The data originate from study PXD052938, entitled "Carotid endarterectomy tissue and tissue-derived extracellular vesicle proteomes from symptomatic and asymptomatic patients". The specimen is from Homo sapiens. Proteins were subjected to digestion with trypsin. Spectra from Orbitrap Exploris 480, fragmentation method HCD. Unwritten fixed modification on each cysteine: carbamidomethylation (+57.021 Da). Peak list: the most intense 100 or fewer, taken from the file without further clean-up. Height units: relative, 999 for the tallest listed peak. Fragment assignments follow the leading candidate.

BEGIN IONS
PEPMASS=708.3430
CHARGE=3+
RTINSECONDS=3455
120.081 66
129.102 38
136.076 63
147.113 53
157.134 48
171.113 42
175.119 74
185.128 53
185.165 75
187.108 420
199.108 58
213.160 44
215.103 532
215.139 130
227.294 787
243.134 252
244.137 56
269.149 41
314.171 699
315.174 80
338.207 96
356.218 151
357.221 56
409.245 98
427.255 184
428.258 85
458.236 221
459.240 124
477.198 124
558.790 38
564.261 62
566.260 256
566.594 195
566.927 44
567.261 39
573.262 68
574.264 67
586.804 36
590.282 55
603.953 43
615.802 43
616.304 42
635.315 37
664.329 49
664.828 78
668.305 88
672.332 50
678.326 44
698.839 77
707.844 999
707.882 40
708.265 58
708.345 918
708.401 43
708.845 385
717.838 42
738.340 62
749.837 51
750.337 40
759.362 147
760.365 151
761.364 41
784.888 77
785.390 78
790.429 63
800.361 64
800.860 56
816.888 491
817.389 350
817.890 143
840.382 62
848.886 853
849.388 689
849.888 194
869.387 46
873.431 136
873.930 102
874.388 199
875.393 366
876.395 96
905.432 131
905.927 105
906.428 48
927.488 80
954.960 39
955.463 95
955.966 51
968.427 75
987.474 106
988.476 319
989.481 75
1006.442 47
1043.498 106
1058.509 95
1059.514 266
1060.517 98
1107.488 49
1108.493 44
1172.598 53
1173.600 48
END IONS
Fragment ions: 175.12 is y(1), 635.32 is y(5), 869.39 is y(7), 1006.44 is y(8), 1107.49 is y(9), 668.31 is y(11)²⁺, 749.84 is y(12)²⁺, 800.36 is y(13)²⁺, 848.89 is y(14)²⁺, 905.43 is y(15)²⁺, 603.95 is y(15)³⁺, 954.96 is y(16)²⁺, 215.10 is b(2), 314.17 is b(3), 427.26 is b(4), 1043.50 is y(9)-CH4SO, 717.84 is y(12)-CH4SO²⁺, 816.89 is y(14)-CH4SO²⁺, 873.43 is y(15)-CH4SO²⁺, 409.25 is b(4)-H2O, 187.11 is a(2), 708.35 is prec³⁺, 477.20 is internal PTYD, 590.28 is internal PTYDI, 136.08 is imm(Y), 315.17 is b(3)+i, 428.26 is b(4)+i, 750.34 is y(12)²⁺+i, 800.86 is y(13)²⁺+i, 817.39 is y(14)-CH4SO²⁺+i, 817.89 is y(14)-CH4SO²⁺+2i, 849.39 is y(14)²⁺+i, 849.89 is y(14)²⁺+2i, 873.93 is y(15)-CH4SO²⁺+i, 905.93 is y(15)²⁺+i, 906.43 is y(15)²⁺+2i, 1108.49 is y(9)+i
Potential peptides: {"DVVLPTYDITHSM(ox)LEAM(ox)R": "99%"}
Chemical formula: C91H147N23O31S2
Calculated monoisotopic mass: 2122.0075 Da
Matched intensity: 48%
Observed mass: 2122.007 Da
Residues whose order the peaks leave open: D1-V2, D8-I9, S12-M13, L14-M17
Probably co-isolated: ELLALDSVDPEGR, charge 2, m/z 707.37; its peaks: 243.13 is b(2), 356.22 is b(3), 458.24 is y(4), 573.26 is y(5), 672.33 is y(6), 759.36 is y(7), 874.39 is y(8), 987.47 is y(9), 1058.51 is y(10)